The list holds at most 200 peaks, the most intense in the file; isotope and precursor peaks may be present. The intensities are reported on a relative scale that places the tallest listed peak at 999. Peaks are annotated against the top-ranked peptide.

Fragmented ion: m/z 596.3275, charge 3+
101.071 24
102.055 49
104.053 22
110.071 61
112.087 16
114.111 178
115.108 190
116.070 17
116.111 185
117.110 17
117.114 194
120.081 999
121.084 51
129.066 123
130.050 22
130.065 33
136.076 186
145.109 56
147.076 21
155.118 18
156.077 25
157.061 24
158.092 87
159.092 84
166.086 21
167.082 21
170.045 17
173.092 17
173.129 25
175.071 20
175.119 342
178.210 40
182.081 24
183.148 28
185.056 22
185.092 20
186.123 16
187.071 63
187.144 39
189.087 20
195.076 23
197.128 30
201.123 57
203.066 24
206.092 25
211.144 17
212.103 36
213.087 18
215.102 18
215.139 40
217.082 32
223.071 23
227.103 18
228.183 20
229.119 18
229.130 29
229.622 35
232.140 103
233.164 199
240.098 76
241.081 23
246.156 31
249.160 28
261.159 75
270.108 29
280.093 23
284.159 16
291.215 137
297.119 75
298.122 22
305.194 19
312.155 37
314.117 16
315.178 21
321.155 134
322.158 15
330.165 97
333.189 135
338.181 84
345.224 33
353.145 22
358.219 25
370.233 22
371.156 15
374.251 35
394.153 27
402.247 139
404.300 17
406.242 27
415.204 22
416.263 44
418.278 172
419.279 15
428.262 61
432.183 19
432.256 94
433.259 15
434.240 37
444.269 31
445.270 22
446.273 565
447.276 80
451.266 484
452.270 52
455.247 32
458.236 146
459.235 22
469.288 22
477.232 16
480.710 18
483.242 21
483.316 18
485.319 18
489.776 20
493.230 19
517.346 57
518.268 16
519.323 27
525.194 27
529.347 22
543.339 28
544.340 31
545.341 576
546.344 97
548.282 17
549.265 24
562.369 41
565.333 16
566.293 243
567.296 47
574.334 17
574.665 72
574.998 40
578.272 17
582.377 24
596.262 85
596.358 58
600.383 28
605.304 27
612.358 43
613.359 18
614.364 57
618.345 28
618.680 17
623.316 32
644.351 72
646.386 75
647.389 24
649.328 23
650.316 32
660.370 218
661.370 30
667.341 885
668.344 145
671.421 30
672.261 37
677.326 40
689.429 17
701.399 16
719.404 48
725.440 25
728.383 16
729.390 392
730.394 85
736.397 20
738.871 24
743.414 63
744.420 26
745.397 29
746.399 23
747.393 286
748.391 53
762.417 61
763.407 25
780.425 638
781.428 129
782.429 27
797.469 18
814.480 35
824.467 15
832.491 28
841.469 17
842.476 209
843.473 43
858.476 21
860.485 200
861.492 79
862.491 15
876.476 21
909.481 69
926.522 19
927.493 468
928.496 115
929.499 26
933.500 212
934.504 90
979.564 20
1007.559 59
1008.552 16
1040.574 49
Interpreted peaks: 175.12 y1 +R, 338.18 y2 +Y, 451.27 y3 +L, 566.29 y4 +D, 667.34 y5 +T, 780.43 y6 +L, 927.49 y7 +F, 1040.57 y8 +L, 232.14 b1 +[iTRAQ4plex]-S, 333.19 b2 +T, 446.27 b3 +L, 545.34 b4 +V, 660.37 b5 +N[Deamidated], 747.39 b6 +S, 860.49 b7 +L, 1007.56 b8 +F, 158.09 y1-NH3, 321.16 y2-NH3, 433.26 y3-H2O, 434.24 y3-NH3, 548.28 y4-H2O, 549.27 y4-NH3, 649.33 y5-H2O, 650.32 y5-NH3, 762.42 y6-H2O, 909.48 y7-H2O, 455.25 y7-H2O²⁺, 315.18 b2-H2O, 428.26 b3-H2O, 729.39 b6-H2O, 842.48 b7-H2O, 305.19 a2, 418.28 a3, 517.35 a4, 719.40 a6, 832.49 a7, 979.56 a8, 173.13 int SL-CO, 175.07 int N[Deamidated]S-CO, 185.06 int N[Deamidated]S-H2O, 187.14 int TL-CO, 189.09 int TD-CO, 197.13 int TL-H2O, 201.12 int SL, 203.07 int N[Deamidated]S, 215.10 int VN[Deamidated], 215.14 int TL, 217.08 int TD, 229.12 int DL, 233.16 int LF-CO, 261.16 int LF, 312.16 int LTD-H2O, 330.17 int LTD, 477.23 int FLTD, 493.23 int TDLY, 112.09 immonium R-NH3, 120.08 immonium F, 136.08 immonium Y, 145.11 cleaved tag, 114.11 tag reporter, 115.11 tag reporter, 116.11 tag reporter, 117.11 tag reporter, 117.11 tag reporter, 121.08 immonium F iso1, 322.16 y2-NH3 iso1, 419.28 a3 iso1, 447.28 b3 iso1, 452.27 y3 iso1, 546.34 b4 iso1, 567.30 y4 iso1, 661.37 b5 iso1, 668.34 y5 iso1, 730.39 b6-H2O iso1, 748.39 b6 iso1, 781.43 y6 iso1, 782.43 y6 iso2, 843.47 b7-H2O iso1, 861.49 b7 iso1, 862.49 b7 iso2, 928.50 y7 iso1, 929.50 y7 iso2
Interpretation: [iTRAQ4plex]-STLVN[Deamidated]SLFLTDLYR 0.99
Modifications: an iTRAQ 4-plex tag on the N-terminus and deamidation on N5 | Molecular formula: C79[13C]3H131N18[15N]O25 | Mass error: -1.6 ppm | Intensity explained: 72% | Bond coverage: 13 of 13 | Protein match: Septin-4 (Septin4, P28661) | Species: Mus musculus | Precursor neutral mass: 1785.961 Da | Residues the ladder does not order: none

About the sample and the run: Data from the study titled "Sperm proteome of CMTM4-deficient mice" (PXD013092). Organism of origin: Mus musculus. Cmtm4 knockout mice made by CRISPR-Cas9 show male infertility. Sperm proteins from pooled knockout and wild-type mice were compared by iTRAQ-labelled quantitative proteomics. Experimental condition: material: sperm; itraq mix: Cmtm4 knockout and wild type. Enzyme: trypsin. Recorded on Q Exactive.